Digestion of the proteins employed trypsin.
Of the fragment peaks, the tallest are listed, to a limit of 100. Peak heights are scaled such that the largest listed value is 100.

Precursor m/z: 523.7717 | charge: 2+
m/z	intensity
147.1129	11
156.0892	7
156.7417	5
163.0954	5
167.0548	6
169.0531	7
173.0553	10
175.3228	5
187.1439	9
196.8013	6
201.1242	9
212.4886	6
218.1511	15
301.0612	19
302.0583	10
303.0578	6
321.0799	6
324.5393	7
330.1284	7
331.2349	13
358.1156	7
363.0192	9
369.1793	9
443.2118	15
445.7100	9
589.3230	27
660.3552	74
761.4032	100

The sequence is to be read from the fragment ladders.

The precursor sits at m/z 523.7717 with charge 2+, so the neutral mass is 1045.529 Da.

y series, read from the C-terminus, beginning at water plus a proton (19.018):
y1 147.1129: +128.0951 = K
y2 218.1511: +71.0382 = A
y3 331.2349: +113.0838 = L/I
y5 589.3230: +258.0881 = a mass that would fit E + E
y6 660.3552: +71.0322 = A
y7 761.4032: +101.0480 = T
From the final y ion to the full peptide (MH+): 285.13 = a gap consistent with E + R, or V + W

Together the steps give [285.13]TA[258.0881]LAK, with each open stretch written as its mass. L is written for L/I.

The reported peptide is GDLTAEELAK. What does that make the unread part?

285.13 Da is GDL, whose residues add up to 285.132.
258.0881 Da is EE, whose residues add up to 258.085.
The whole peptide comes to 1045.529 Da, against 1045.529 measured.

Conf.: 99%
Peak identities: 147.1129 y1 | 173.0553 b2 | 201.1242 y2-NH3 | 218.1511 y2 | 330.1284 int. AEE | 331.2349 y3 | 369.1793 b4-H2O | 443.2118 int. AEEL | 589.3230 y5 | 660.3552 y6 | 761.4032 y7